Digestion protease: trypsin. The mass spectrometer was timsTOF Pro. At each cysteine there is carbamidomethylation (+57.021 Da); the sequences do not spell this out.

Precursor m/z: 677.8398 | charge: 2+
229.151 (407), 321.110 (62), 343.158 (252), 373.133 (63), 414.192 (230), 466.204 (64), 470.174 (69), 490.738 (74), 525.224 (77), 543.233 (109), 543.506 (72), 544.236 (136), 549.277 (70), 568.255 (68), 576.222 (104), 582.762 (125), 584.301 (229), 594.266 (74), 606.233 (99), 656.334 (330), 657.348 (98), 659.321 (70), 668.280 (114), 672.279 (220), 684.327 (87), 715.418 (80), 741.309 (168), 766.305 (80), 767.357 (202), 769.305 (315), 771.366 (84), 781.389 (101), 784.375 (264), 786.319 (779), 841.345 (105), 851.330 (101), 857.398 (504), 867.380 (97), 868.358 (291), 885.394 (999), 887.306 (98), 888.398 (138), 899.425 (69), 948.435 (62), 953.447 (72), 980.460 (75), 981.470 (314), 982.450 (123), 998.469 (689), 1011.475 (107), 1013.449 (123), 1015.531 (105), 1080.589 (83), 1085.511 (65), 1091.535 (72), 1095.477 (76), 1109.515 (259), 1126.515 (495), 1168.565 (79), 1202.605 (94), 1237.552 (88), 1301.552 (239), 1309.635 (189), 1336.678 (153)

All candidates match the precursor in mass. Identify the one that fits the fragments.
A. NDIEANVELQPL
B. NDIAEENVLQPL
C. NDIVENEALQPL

B.

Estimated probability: 0.99
Identified fragments: y2 = 229.151; b3 = 343.158; EEN internal = 373.133; b4 = 414.192; b5-H2O = 525.224; b5 = 543.233; b6 = 672.279; b7-NH3 = 769.305; b7 = 786.319; b8-H2O = 867.380; b8-NH3 = 868.358; b8 = 885.394; b9-H2O = 980.460; b9-NH3 = 981.470; b9 = 998.469; b10-NH3 = 1109.515; b10 = 1126.515